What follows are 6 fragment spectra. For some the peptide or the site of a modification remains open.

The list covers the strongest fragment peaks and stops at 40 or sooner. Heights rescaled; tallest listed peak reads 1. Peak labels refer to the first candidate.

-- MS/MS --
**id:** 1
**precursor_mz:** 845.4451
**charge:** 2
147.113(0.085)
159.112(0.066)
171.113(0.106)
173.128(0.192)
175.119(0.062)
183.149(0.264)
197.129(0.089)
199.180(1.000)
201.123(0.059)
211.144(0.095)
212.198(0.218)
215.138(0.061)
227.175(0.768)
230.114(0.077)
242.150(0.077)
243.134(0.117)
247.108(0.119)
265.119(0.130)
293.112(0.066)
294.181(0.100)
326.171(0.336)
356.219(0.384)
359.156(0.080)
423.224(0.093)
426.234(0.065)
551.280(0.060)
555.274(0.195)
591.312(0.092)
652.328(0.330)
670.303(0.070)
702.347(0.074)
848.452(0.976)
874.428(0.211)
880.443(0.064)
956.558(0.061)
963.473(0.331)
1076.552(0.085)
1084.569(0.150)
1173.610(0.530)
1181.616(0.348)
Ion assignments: none
Interpretation: no peptide assigned

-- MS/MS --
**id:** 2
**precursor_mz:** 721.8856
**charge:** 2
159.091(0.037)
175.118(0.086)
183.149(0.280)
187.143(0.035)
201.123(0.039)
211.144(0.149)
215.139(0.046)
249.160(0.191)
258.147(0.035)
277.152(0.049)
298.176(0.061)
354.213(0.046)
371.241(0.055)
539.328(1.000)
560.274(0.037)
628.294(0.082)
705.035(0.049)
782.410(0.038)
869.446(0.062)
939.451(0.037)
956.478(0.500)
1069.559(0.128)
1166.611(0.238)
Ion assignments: 175.118 -> y1 +R | 1166.611 -> y11 | 277.152 -> b2 +YL | 782.410 -> b7 | 869.446 -> b8 +S | 249.160 -> a2
Interpretation: YLAASYISQSLAR
Reliability: 55%
Other candidates: other (45%)

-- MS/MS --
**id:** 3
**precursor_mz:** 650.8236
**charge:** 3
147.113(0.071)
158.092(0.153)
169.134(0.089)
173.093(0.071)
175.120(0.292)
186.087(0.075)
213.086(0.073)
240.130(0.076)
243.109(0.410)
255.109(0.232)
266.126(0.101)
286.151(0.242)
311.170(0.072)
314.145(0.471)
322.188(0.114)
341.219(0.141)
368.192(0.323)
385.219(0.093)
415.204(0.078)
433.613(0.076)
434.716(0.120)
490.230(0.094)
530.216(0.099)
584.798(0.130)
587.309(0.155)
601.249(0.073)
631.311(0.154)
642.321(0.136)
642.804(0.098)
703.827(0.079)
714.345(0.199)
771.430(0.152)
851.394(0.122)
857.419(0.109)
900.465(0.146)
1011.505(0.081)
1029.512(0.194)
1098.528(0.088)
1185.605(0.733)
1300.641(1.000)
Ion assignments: none
Interpretation: no reliable match

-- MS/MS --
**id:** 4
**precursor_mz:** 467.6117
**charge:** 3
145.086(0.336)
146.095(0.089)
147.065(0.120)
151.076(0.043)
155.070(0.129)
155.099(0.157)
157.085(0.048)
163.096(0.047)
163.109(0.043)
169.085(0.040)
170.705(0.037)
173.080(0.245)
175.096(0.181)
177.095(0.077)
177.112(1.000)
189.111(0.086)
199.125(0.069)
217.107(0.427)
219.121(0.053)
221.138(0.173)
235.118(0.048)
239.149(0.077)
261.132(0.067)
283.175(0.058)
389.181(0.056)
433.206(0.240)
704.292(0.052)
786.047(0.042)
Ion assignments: none
Interpretation: no confident match

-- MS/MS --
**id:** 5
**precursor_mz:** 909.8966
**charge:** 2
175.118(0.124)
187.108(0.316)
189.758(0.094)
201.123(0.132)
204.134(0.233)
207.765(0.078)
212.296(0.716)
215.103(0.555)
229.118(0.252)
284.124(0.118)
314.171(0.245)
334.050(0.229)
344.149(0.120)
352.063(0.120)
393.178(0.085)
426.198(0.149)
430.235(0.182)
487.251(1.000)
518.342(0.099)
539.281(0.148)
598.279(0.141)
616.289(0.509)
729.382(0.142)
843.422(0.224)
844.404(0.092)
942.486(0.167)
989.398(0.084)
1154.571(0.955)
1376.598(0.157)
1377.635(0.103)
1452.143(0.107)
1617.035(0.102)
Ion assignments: none
Interpretation: not identified

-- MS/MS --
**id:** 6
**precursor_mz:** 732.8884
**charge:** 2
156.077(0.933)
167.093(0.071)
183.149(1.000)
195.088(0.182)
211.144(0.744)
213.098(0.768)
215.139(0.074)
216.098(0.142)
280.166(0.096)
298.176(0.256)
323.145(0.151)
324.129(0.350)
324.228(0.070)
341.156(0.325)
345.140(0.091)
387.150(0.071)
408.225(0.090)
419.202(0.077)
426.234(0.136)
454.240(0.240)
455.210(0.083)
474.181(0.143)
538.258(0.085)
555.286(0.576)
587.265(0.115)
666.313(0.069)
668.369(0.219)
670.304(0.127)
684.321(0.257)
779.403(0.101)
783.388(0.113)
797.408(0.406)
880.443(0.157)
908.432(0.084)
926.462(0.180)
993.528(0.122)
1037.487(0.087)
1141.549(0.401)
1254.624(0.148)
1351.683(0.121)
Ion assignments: none
Interpretation: no peptide assigned

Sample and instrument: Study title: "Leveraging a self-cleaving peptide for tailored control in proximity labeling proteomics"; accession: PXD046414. The sample was obtained from Homo sapiens. Digestion enzyme: trypsin. Instrument | Q Exactive HF. Note that fragments of known charge are reported as if singly charged.